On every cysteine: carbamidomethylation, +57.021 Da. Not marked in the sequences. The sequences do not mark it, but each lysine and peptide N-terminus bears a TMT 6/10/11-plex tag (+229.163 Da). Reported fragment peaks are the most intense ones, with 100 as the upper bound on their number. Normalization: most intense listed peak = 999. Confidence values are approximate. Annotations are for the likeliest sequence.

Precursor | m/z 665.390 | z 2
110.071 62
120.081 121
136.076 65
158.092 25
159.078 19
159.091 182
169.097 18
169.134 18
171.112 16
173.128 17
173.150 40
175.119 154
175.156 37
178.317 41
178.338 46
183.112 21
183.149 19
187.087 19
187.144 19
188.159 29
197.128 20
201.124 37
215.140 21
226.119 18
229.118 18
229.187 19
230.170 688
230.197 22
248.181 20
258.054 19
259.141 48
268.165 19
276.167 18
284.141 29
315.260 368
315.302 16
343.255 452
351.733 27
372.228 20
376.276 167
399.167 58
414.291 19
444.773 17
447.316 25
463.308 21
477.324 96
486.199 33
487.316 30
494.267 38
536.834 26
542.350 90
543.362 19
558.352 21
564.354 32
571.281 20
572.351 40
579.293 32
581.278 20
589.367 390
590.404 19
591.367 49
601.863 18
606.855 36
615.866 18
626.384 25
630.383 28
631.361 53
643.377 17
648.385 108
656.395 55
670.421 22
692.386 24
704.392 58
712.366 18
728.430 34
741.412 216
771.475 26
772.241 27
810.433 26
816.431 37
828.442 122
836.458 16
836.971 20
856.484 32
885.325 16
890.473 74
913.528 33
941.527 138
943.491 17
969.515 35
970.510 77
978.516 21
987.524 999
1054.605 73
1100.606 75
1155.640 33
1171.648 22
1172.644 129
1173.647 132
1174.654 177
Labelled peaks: y1-NH3 at 158.092; immonium W at 159.091; int SL-CO at 173.128; y1 at 175.119; int SL-H2O at 183.112; int LT-CO at 187.144; int LT-H2O at 197.128; int SL at 201.124; int LT at 215.140; intact tag at 230.170; y2-NH3 at 259.141; y2 at 276.167; int PW at 284.141; a1 at 315.260; b1 at 343.255; y3-NH3 at 372.228; int PWD at 399.167; int PWDS at 486.199; y8++ at 494.267; y5 at 589.367; b3 at 626.384; y6 at 704.392; int PWDSLL at 712.366; b4 at 741.412; b5-H2O at 810.433; b5 at 828.442; y7 at 890.473; a6 at 913.528; b6 at 941.527; y8-H2O at 969.515; y8 at 987.524; b7 at 1054.605
Best candidate: LPWDSLLTR
ID confidence: high
Lower-ranked matches: -
Intensity explained: 62% | Bonds covered: 8 of 8 | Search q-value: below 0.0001 | Protein: Eukaryotic translation initiation factor 2D (EIF2D, P41214) | Location: 455-463 | Organism: Homo sapiens

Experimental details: Origin (species): Homo sapiens. Recorded for this sample: material: cultured cells. For digestion, trypsin was used. MS2 spectra: HCD, acquired on Orbitrap Fusion Lumos.